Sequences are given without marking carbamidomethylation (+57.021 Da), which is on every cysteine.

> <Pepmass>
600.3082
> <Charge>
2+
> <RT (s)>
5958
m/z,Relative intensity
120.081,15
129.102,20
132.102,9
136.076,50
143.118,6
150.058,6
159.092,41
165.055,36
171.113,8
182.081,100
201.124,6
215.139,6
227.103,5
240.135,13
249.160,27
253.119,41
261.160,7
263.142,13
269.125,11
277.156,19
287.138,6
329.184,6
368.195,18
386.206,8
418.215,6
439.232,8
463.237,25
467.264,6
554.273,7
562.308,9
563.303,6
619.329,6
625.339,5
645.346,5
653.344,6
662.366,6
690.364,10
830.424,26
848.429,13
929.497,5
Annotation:
y1 +Y	182.081
y2 +A	253.119
b2 +LY	277.156
b3 +W	463.237
b4 +V	562.308
b5 +G	619.329
b6 +A	690.364
b8 +GT	848.429
b8-H2O	830.424
b9-H2O	929.497
a2	249.160
a6	662.366
int. VA-CO	143.118
int. VA	171.113
int. TV	201.124
int. GAGT	287.138
int. AGTV	329.184
imm(Y)	136.076
imm(W)	159.092
Putative peptide: LYWVGAGTVAY
Confidence: 0.99
Precursor mass error: -0.3 ppm; Bond coverage: 8 of 10; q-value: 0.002; Protein match: Very-long-chain 3-oxoacyl-CoA reductase (HSD17B12, Q53GQ0)

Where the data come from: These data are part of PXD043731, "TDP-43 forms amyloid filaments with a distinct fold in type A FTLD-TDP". Taxonomy: Homo sapiens. Digestion was done with chymotrypsin. Run on Orbitrap Eclipse, fragmented with HCD.